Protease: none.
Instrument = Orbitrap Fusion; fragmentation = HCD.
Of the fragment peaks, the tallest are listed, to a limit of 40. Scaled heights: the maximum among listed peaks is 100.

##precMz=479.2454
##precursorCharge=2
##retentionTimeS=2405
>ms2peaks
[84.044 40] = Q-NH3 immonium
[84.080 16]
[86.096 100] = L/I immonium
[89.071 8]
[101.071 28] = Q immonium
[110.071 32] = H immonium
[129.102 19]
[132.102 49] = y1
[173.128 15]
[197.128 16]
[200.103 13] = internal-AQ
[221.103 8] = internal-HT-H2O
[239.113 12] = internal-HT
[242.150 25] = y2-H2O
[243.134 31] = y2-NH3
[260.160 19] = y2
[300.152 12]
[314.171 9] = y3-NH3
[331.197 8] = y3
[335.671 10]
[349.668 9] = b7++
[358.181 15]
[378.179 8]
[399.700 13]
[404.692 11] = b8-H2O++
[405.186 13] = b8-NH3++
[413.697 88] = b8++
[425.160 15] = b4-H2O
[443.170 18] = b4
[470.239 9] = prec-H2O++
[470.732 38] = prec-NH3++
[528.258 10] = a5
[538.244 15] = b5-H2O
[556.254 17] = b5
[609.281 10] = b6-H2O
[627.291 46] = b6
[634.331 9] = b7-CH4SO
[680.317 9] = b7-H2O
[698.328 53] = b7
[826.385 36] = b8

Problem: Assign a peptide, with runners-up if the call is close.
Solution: {"GM[Oxidation]HTIAAQL": "confident, 99%"}

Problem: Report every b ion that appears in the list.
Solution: b4, b5, b6, b7 and b8.

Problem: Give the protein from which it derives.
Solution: Rabankyrin-5 (ANKFY1, Q9P2R3), residues 600 to 608.

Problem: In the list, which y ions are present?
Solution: y1, y2 and y3.